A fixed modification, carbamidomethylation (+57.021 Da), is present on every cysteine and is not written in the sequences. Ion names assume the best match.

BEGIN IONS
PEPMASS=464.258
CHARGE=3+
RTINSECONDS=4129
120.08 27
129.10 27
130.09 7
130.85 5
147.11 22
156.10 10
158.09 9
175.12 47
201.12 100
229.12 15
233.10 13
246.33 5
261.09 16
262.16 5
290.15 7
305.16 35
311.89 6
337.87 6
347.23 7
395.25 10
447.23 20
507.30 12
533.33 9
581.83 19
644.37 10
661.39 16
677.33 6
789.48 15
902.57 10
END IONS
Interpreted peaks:
147.11 → y1+ +K
347.23 → y3+ +SI
533.33 → y5+ +SV
661.39 → y6+ +Q
789.48 → y7+ +K
395.25 → y7++
902.57 → y8+ +L
581.83 → y10++ +ME
229.12 → b2+ +DI
129.10 → y1-H2O+
130.09 → y1-NH3+
644.37 → y6-NH3+
507.30 → y9-H2O++
201.12 → a2+
233.10 → ME-CO internal
261.09 → ME internal
Top hit: DIMELKQSVSIK, 99%
Theoretical neutral mass: 1389.7538 Da
Cleavages seen: 7 of 11
Observed mass: 1389.752 Da

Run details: Enzyme used for proteolysis: Asp-N. Instrument = Orbitrap Exploris 480; fragmentation = HCD.